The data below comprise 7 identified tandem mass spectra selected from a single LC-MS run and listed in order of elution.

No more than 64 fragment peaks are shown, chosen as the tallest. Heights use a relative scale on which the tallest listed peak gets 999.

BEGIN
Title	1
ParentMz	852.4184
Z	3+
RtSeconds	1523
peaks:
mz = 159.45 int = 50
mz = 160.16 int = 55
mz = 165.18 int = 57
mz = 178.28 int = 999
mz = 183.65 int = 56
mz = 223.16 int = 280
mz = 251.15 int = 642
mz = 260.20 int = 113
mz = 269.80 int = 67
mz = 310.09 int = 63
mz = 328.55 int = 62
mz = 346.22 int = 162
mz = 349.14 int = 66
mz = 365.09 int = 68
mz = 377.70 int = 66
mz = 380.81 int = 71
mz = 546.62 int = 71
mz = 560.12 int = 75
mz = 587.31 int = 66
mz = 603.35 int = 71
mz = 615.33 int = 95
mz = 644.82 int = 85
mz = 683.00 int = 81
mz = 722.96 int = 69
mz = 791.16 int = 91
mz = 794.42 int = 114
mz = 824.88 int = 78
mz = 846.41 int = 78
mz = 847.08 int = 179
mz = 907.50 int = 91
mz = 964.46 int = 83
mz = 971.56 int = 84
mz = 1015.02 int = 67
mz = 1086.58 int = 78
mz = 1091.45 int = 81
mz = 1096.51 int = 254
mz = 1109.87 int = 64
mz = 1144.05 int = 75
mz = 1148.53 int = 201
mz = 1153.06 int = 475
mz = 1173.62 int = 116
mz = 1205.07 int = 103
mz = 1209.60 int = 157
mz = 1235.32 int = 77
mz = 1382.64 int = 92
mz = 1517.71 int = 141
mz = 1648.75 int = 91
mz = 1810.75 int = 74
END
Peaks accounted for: y(2) 260.20, y(5) 615.33, y(8) 971.56, y(9) 1086.58, y(10) 1173.62, y(10)^2 587.31, y(11)^2 644.82, y(13) 1517.71, y(14) 1648.75, y(14)^2 824.88, y(20)^2 1096.51, y(21)^2 1153.06, y(22)^2 1209.60, b(2) 251.15, b(8) 794.42, b(9) 907.50, b(13) 1382.64, b(21)^2 1148.53, b(22)^2 1205.07, y(21)-H2O^2 1144.05, b(3)-H2O 346.22, a(2) 223.16, precursor-H2O^3 846.41
Proposed sequence: HLLGTTNGLMNDDSDSIRPEEIK
Chance of being right: 90%
Lower-ranked matches: HLLGTTNGLMNDDSDSLRPEEIK, probability 5%
The sequence fits with Ile and with Leu.
Molecular formula: C106H175N31O40S; Error: +0.0 ppm; Bond coverage: 13 of 22

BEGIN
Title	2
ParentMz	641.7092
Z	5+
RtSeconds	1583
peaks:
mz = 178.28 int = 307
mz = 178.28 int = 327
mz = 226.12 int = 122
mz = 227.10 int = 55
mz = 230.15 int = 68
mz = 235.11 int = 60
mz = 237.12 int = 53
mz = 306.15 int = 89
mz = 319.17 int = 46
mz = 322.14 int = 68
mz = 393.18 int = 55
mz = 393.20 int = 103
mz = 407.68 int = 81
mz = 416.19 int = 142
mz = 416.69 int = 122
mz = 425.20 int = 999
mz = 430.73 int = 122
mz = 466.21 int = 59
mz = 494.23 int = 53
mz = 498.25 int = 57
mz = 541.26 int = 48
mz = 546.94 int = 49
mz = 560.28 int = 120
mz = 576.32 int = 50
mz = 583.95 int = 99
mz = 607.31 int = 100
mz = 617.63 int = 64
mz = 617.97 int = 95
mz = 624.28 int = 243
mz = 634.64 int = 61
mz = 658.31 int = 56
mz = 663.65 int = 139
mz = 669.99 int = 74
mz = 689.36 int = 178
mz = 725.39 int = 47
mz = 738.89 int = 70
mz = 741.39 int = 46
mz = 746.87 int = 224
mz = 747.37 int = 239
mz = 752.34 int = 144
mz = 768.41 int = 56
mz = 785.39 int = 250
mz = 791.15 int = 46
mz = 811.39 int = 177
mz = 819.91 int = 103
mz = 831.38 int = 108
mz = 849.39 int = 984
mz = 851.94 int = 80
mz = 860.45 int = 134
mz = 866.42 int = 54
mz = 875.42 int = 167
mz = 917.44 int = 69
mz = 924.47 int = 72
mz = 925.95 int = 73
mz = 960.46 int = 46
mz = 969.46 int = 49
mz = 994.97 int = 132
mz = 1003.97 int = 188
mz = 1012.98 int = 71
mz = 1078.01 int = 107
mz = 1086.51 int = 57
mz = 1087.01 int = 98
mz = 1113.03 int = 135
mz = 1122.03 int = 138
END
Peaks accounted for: y(3) 319.17, y(4) 466.21, y(6) 624.28, y(7) 752.34, y(8) 849.39, y(8)^2 425.20, b(2) 230.15, b(7) 924.47, b(11)^2 689.36, b(12)^2 746.87, b(12)^3 498.25, b(13)^2 811.39, b(13)^3 541.26, b(14)^2 875.42, b(14)^3 583.95, b(15)^2 925.95, b(15)^3 617.63, b(16)^2 969.46, b(17)^2 1012.98, b(18)^2 1086.51, b(19)^2 1122.03, y(6)-CH4SO 560.28, y(8)-CH4SO 785.39, y(8)-H2O 831.38, y(8)-CH4SO^2 393.20, y(8)-H2O^2 416.19, y(8)-NH3^2 416.69, b(14)-H2O^2 866.42, b(16)-H2O^2 960.46, b(17)-H2O^2 1003.97, b(18)-NH3^2 1078.01, b(19)-H2O^2 1113.03, internal PQ 226.12, internal SF 235.11, internal SFA 306.15, internal SSF 322.14, internal SSFA 393.18, b(15)^3 M+1 617.97, b(12)^2 M+1 747.37, b(18)^2 M+1 1087.01
Proposed sequence: TKHDQWKPAVWDEQTSSFAIPQGTM(+15.99)GSR
Chance of being right: 99%
Molecular formula: C140H210N40O45S; Error: +0.1 ppm; Bond coverage: 16 of 27

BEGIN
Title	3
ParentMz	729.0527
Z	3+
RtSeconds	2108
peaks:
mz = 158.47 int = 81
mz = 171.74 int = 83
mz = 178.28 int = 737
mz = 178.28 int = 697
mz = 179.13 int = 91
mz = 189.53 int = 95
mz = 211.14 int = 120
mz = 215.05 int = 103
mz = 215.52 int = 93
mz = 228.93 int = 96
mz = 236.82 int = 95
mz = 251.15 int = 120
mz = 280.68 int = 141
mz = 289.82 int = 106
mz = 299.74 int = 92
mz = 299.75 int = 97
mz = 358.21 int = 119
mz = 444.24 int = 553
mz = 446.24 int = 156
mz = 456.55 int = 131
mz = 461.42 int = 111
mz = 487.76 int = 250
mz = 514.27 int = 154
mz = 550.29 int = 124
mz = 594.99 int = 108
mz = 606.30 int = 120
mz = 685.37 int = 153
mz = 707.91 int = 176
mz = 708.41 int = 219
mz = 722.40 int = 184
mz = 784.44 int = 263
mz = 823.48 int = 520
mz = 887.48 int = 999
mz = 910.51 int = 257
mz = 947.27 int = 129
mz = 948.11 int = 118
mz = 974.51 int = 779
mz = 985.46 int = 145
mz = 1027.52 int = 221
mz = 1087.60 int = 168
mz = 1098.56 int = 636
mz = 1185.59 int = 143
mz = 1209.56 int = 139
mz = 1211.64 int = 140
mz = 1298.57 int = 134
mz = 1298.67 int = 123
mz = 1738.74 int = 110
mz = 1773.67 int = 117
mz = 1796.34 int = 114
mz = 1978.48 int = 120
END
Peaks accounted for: y(5) 606.30, y(8) 887.48, y(8)^2 444.24, y(9) 974.51, y(9)^2 487.76, y(10) 1087.60, b(6) 685.37, b(7) 784.44, b(10) 1027.52, b(10)^2 514.27, b(11) 1098.56, b(12) 1211.64, b(13) 1298.67, y(8)-CH4SO 823.48, y(9)-CH4SO 910.51, internal LH 251.15
Proposed sequence: GLHTLYVGGEALSPALM(+15.99)NAVR
Chance of being right: 90%
Molecular formula: C96H157N27O29S; Error: +0.1 ppm; Bond coverage: 7 of 20

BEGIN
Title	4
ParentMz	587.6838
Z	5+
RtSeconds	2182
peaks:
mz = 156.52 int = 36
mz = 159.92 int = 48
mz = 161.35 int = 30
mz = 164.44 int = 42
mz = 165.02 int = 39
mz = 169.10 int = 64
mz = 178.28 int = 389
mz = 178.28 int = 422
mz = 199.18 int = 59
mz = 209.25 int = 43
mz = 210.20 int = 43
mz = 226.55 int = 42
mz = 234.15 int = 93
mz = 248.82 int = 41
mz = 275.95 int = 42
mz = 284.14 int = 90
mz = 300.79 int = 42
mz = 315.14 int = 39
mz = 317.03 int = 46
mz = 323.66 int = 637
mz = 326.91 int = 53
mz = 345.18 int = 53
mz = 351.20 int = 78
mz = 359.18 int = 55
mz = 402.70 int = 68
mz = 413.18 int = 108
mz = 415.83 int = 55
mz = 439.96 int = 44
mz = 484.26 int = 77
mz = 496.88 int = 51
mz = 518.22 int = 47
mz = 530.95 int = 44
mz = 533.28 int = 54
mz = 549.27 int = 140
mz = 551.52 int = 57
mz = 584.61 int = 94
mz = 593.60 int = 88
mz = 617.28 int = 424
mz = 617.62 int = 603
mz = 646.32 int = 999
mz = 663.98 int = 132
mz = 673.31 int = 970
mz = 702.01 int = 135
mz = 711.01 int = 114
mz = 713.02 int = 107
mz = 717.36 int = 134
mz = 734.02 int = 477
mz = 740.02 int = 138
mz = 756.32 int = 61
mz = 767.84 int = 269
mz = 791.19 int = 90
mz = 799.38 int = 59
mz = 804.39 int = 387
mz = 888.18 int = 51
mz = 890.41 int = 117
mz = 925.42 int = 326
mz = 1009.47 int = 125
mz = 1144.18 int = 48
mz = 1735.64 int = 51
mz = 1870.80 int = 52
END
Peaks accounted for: y(2) 234.15, y(4) 549.27, y(5) 646.32, y(5)^2 323.66, y(6) 717.36, y(6)^2 359.18, y(7) 804.39, y(7)^2 402.70, b(7) 756.32, b(13)^2 767.84, b(15)^3 593.60, b(16)^2 925.42, b(16)^3 617.28, b(18)^2 1009.47, b(18)^3 673.31, b(19)^3 711.01, b(20)^3 740.02, y(3)-H2O 345.18, internal AP 169.10, internal PW 284.14, internal PWE 413.18, internal PFAPA 484.26, b(16)^3 M+1 617.62
Proposed sequence: HDLSSTDM(+15.99)HPFIHPFAPAISAPWESK
Chance of being right: 90%
Molecular formula: C134H192N34O39S; Error: +0.7 ppm; Bond coverage: 10 of 25

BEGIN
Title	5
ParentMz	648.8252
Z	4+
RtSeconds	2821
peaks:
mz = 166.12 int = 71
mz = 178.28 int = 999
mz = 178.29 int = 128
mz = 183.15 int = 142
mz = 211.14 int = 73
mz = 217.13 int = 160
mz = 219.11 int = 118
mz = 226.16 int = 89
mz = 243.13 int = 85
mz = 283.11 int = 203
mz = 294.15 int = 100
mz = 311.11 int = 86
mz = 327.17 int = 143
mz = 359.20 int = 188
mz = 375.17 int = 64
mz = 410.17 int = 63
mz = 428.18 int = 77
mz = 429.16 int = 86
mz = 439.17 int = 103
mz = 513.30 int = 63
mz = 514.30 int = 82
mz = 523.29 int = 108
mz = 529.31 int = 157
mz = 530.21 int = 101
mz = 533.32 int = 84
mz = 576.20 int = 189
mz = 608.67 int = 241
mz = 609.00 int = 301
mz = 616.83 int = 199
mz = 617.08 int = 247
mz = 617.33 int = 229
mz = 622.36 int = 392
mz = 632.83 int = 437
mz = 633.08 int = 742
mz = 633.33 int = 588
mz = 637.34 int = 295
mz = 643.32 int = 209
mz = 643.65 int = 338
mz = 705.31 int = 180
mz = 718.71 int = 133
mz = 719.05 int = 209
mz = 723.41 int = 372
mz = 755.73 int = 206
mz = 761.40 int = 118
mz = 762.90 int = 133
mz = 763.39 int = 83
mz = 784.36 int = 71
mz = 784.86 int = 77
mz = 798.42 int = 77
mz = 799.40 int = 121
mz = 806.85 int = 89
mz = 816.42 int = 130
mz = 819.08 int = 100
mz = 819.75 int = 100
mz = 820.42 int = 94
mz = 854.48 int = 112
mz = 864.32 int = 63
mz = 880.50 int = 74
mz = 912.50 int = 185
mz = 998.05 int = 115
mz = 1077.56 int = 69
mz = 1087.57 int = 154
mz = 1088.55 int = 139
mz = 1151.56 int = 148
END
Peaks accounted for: y(2) 294.15, y(5) 637.34, y(7) 912.50, y(8)^2 513.30, y(15)^3 608.67, y(18)^2 1077.56, y(18)^3 718.71, y(19)^3 761.40, b(2) 311.11, b(3) 439.17, b(13)^2 784.36, b(3)-CH4SO 375.17, b(6)-CH4SO 705.31, a(2) 283.11, precursor-CH4SO^4 632.83, y(15)^3 M+1 609.00, precursor-CH4SO^4 M+1 633.08, precursor-CH4SO^4 M+2 633.33, y(18)^3 M+1 719.05, b(13)^2 M+1 784.86
Proposed sequence: M(+15.99)YQC(+57.02)GLPKEMALELFKPFVM(+15.99)K
Chance of being right: 90%
Molecular formula: C118H186N26O31S4; Error: +2.2 ppm; Bond coverage: 7 of 20

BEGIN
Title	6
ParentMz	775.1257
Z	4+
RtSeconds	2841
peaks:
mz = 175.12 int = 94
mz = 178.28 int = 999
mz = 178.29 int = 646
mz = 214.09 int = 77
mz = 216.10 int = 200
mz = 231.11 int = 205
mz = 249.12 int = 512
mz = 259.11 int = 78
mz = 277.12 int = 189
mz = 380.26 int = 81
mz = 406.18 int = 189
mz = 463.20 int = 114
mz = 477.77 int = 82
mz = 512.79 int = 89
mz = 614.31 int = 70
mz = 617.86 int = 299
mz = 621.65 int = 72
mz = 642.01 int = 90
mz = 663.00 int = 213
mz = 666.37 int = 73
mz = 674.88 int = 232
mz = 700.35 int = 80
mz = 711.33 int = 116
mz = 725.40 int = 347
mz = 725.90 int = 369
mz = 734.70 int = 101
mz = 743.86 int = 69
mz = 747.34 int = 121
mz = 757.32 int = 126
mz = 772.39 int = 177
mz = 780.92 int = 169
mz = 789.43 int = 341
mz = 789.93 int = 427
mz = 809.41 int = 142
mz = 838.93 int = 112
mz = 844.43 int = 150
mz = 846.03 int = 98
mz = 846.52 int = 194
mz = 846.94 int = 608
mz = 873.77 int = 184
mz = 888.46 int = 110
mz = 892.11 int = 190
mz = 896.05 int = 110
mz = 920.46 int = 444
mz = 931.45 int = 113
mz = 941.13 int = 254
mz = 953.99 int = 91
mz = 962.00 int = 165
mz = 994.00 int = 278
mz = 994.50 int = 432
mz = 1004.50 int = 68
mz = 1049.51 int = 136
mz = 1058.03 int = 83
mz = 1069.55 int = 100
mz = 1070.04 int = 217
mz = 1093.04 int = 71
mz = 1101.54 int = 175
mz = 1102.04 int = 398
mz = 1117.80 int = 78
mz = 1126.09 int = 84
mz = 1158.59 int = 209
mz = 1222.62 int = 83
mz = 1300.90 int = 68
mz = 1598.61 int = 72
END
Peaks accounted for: y(1) 175.12, y(12)^2 725.40, y(13)^2 789.43, y(14)^2 846.94, y(15)^2 920.46, y(16)^2 994.00, y(16)^3 663.00, y(17)^2 1058.03, y(18)^2 1101.54, y(18)^3 734.70, y(19)^3 772.39, y(23)^3 892.11, y(24)^3 941.13, b(2) 277.12, y(13)-NH3^2 780.92, y(15)-CH4SO^2 888.46, y(16)-CH4SO^2 962.00, y(17)-NH3^2 1049.51, y(18)-CH4SO^2 1069.55, y(18)-NH3^2 1093.04, b(2)-H2O 259.11, b(3)-H2O 406.18, b(4)-H2O 463.20, a(2) 249.12, y(12)^2 M+1 725.90, y(13)^2 M+1 789.93, y(16)^2 M+1 994.50, y(18)-CH4SO^2 M+1 1070.04, y(18)^2 M+1 1102.04
Proposed sequence: EFFGSSQLSQFM(+15.99)DQANPLDELTHKRR
Chance of being right: 90%
Molecular formula: C134H205N39O44S; Error: +0.4 ppm; Bond coverage: 11 of 25

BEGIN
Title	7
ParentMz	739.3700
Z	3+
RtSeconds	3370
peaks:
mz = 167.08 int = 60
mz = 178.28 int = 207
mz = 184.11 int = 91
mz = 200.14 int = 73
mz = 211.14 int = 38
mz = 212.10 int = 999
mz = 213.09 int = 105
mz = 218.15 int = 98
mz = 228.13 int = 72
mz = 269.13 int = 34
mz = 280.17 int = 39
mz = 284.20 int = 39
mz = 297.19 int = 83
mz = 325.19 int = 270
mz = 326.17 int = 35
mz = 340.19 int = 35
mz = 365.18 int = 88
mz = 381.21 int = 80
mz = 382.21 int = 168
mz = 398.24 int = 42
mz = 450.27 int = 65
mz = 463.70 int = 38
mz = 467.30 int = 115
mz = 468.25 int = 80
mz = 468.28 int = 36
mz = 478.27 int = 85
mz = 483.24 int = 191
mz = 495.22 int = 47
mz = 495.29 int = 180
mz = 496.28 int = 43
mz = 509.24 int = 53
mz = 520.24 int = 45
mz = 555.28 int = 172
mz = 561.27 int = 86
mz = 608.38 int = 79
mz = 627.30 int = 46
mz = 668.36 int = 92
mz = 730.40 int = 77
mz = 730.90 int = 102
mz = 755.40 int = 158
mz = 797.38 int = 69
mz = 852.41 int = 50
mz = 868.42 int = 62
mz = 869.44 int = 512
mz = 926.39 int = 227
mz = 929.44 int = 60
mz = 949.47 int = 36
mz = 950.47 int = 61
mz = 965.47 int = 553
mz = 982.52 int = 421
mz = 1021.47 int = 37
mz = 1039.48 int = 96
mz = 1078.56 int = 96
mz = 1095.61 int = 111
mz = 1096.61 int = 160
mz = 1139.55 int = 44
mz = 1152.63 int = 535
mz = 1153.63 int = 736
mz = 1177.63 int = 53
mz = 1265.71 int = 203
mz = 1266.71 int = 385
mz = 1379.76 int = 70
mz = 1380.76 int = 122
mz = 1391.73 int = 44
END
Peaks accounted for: y(6) 797.38, y(7) 868.42, y(8) 965.47, y(8)^2 483.24, y(9) 1078.56, y(10) 1177.63, b(6) 561.27, b(9) 926.39, b(10) 1039.48, b(3)-CH4SO 212.10, b(10)-H2O 1021.47
Proposed sequence: M(+15.99)AGTALYSDIVLPAATWYEK
Chance of being right: 90%
Molecular formula: C102H154N22O31S; Error: +0.5 ppm; Bond coverage: 7 of 19

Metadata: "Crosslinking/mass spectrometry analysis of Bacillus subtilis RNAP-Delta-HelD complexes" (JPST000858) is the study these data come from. Recorded for this sample: organism: Bacillus subtilis; material: purified RNA polymerase complex; genotype: RNAP from helD and rpoE (delta) deletion strain; treatment: delta added; extract: SEC-enriched crosslinked peptides; fraction: SEC fraction 6. Protease: trypsin. The spectra were recorded on Orbitrap Fusion Lumos.